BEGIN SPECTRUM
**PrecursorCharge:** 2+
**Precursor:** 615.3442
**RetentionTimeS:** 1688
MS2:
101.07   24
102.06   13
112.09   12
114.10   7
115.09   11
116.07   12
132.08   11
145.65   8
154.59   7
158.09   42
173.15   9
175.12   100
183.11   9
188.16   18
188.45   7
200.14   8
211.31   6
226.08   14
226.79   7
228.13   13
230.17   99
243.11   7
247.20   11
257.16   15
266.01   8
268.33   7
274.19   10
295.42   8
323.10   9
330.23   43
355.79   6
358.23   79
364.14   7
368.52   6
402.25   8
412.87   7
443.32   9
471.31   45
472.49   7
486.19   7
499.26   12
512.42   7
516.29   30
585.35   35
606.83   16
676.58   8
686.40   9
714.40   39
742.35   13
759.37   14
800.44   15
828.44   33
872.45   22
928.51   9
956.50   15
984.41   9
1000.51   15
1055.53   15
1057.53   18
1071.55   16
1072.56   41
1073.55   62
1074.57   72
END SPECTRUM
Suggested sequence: [+229.1629]-QLNENQVR, 99%
Chemical formula: C48[13C]4H89N16[15N]O17
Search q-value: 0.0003
Precursor neutral mass: 1228.674 Da
Order not fixed by the main ion series: none
Fragment ions:
175.12 → y1
230.17 → whole tag
358.23 → b1
471.31 → b2
330.23 → a1
158.09 → y1-NH3
714.40 → b4
585.35 → b3
828.44 → b5
516.29 → y4
101.07 → imm Q
872.45 → y7
606.83 → p-NH3++
956.50 → b6
800.44 → a5
257.16 → y2-NH3
759.37 → y6
102.06 → imm E
228.13 → internal LN
742.35 → y6-NH3
112.09 → imm R-NH3
499.26 → y4-NH3
274.19 → y2
928.51 → a6
443.32 → a2
686.40 → a4
402.25 → y3
200.14 → internal LN-CO
486.19 → internal NENQ
243.11 → internal NQ

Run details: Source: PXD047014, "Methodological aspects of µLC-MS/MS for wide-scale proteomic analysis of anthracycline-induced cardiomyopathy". The analysed material came from Oryctolagus cuniculus. Recorded for this sample: strain: New Zealand White; material: left ventricular myocardium; tmt channels: daunorubicin-treated and saline control, 3 animals each. Proteins were digested with trypsin. Spectra were recorded on Q Exactive using HCD fragmentation.